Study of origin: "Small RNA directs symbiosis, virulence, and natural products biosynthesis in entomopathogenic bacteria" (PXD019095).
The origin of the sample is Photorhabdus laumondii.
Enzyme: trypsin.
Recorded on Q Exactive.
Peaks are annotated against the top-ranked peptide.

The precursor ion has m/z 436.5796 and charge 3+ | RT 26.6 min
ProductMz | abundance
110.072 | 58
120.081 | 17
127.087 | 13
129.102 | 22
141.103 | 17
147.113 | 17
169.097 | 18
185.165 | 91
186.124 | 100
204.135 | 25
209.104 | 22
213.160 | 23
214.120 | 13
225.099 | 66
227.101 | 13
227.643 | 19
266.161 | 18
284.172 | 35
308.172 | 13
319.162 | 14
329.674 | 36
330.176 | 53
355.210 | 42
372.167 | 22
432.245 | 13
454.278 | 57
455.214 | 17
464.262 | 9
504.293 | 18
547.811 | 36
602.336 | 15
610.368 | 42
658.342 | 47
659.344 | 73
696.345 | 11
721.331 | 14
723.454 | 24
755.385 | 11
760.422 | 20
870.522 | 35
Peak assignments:
110.072 → Imm-H
120.081 → Imm-F
129.102 → y1-H2O+
147.113 → y1+
186.124 → a2+
209.104 → internal AH
214.120 → b2+
225.099 → internal SH
227.643 → y4++
266.161 → y2-H2O+
284.172 → y2+
308.172 → internal VAH
355.210 → y3+
372.167 → internal SHF
454.278 → y4+
504.293 → y9++
547.811 → y10++
610.368 → y6+
723.454 → y7+
755.385 → b7+
870.522 → y8+
Proposed peptide: NVSHFLGVVAHK
ID confidence: very strong, 99%
Alternative assignments: none
Modifications: none; Elemental formula: C60H94N18O15; Share of listed intensity explained: 57%; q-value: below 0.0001; From protein: 7-cyano-7-deazaguanine synthase (queC, Q7N0M0); Location: 48-59; Neutral mass: 1306.717 Da; Order taken from the database: N1-V2